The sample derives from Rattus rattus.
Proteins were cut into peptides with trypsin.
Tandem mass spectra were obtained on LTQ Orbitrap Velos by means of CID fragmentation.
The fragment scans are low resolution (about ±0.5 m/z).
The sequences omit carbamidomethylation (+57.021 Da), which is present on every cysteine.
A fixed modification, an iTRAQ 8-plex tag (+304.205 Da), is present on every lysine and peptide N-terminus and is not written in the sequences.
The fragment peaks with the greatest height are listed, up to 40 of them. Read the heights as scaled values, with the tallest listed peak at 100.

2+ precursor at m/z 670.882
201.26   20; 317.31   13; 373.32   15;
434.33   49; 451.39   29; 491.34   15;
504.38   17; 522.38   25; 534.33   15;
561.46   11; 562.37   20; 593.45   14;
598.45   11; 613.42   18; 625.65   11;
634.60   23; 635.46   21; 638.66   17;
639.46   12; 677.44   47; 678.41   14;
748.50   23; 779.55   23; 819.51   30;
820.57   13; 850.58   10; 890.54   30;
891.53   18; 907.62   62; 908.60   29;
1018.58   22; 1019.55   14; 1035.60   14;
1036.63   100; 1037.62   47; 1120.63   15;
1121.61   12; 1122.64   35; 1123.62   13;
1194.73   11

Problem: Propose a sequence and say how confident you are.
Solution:
#1 EGADAAAK (99%)

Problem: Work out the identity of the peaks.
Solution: 451.39 is y1 | 522.38 is y2 | 593.45 is y3 | 779.55 is y5 | 850.58 is y6 | 907.62 is y7 | 434.33 is b1 | 491.34 is b2 | 562.37 is b3 | 677.44 is b4 | 748.50 is b5 | 819.51 is b6 | 890.54 is b7 | 504.38 is y2-H2O | 534.33 is a3 | 678.41 is b4 iso1 | 820.57 is b6 iso1 | 891.53 is b7 iso1 | 908.60 is y7 iso1

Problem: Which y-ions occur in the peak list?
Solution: y1, y2, y3, y5, y6 and y7.

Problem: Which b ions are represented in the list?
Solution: b1, b2, b3, b4, b5, b6 and b7.

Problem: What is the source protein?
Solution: Dynactin subunit 1 (Dctn1, P28023, Rattus norvegicus), residues 120 to 127 (not unique: other genes encoding it, 1).

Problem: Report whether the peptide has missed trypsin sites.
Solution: Zero missed sites.